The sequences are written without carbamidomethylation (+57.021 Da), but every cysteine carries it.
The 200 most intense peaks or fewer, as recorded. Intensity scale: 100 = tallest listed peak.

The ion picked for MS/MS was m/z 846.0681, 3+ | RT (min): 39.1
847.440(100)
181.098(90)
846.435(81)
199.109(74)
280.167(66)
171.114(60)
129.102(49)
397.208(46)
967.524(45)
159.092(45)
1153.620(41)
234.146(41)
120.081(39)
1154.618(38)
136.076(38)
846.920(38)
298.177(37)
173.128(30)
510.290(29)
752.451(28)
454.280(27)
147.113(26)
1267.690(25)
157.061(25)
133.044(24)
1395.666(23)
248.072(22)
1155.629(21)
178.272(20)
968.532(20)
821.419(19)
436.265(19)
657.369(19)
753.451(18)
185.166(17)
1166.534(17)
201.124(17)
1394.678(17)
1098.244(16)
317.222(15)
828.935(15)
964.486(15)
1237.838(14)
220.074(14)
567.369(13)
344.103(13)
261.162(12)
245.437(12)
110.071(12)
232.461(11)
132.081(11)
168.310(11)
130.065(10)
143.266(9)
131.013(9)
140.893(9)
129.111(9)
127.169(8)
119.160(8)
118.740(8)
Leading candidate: CSNSSSSNFEGLLWSQGQLHGLK
Reliability: highly likely
Alternative assignments: none in contention
Mods: only the fixed ones; Molecular formula: C108H166N32O37S; Precursor error: +0.5 ppm; Share of listed intensity explained: 31%; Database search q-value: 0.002; Protein match: Ribosomal biogenesis protein LAS1L (LAS1L, Q9Y4W2); Location: 706-728; Taxon: Homo sapiens; Specificity: one end was not made by the enzyme
Ions assigned: 147.113 -> y1 | 317.222 -> y3 | 454.280 -> y4 | 567.369 -> y5 | 752.451 -> y7 | 967.524 -> y9 | 1153.620 -> y10 | 248.072 -> b2 | 129.102 -> y1-H2O | 344.103 -> b3-H2O | 133.044 -> a1 | 220.074 -> a2 | 110.071 -> immonium H | 120.081 -> immonium F | 159.092 -> immonium W | 753.451 -> y7 iso1 | 968.532 -> y9 iso1 | 1154.618 -> y10 iso1 | 1155.629 -> y10 iso2

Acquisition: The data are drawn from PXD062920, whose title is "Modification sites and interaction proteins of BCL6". organism=Homo sapiens. The study maps post-translational modification sites of the transcriptional repressor BCL6 and identifies its interacting proteins. BCL6 immunocomplexes were separated by gel, and the BCL6 band was excised and analysed by mass spectrometry. Experimental condition: material: BCL6 immunocomplex gel band; extract: BCL6 immunoprecipitation, in-gel trypsin digest; treatment: bait: BCL6. The protease here was trypsin. Fragmentation was carried out by HCD, with Orbitrap Fusion Lumos as the instrument.